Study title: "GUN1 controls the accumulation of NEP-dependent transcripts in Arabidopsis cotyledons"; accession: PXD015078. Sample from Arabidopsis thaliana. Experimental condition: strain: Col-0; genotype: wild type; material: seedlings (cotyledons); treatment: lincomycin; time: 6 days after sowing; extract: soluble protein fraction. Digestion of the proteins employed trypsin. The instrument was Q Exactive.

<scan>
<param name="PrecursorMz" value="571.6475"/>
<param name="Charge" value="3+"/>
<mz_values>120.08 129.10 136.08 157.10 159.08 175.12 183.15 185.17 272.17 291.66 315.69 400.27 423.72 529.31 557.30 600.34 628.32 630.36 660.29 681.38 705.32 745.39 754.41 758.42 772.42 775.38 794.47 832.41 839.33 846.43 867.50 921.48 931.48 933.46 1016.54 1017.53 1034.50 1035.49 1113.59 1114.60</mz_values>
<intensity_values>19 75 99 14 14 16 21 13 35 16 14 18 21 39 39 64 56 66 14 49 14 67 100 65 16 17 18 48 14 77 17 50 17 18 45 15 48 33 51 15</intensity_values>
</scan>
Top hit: KGVSDLPGLTDTEKPR
Confidence: 0.99
PTMs: none | Calculated monoisotopic mass: 1711.9105 Da | Precursor error: +6.0 ppm | Explained intensity: 52% | Bond coverage: 10 of 15 | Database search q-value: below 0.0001 | Taxon: Arabidopsis thaliana | Observed mass: 1711.921 Da | Stretches of unproven order: K1-L6
Annotated peaks: int GV-CO 129.10, int GV 157.10, y1 175.12, y2 272.17, y5^2+ 315.69, y3 400.27, y7^2+ 423.72, y4 529.31, y10^2+ 557.30, b6 600.34, y5 630.36, y6 745.39, b8 754.41, y7 846.43, b9 867.50, y9 1016.54, y10 1113.59